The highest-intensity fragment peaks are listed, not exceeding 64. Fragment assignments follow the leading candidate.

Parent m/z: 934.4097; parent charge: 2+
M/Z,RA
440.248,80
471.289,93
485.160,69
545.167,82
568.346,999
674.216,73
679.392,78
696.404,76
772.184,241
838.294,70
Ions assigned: 568.346 y5+, 772.184 b6+, 471.289 y4+, 545.167 b5-H3PO4+, 696.404 y6+, 674.216 b6-H3PO4+
Peptide call: [Acetyl]-M[Oxidation]DS[Phospho]GNESSIIQPPNLK (confidence 75%) / [Acetyl]-M[Oxidation]DSGNESS[Phospho]IIQPPNLK (confidence 5%) / [Acetyl]-M[Oxidation]DSGNES[Phospho]SIIQPPNLK (confidence 5%)
Too few site-determining ions to place the modification firmly.
Protein's organism: Caenorhabditis elegans
Observed mass: 1866.805 Da

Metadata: The origin of the sample is Caenorhabditis elegans. Recorded for this sample: material: whole animals, neuronal proteins labelled by TurboID; genotype: pan-neuronal pkc-1(A160E) gain of function; pan-neuronal TurboID; time: young adult; extract: streptavidin-enriched proteins, phosphopeptides. Enzymatic digestion was performed using trypsin. Instrument: Q Exactive HF (fragmentation by HCD).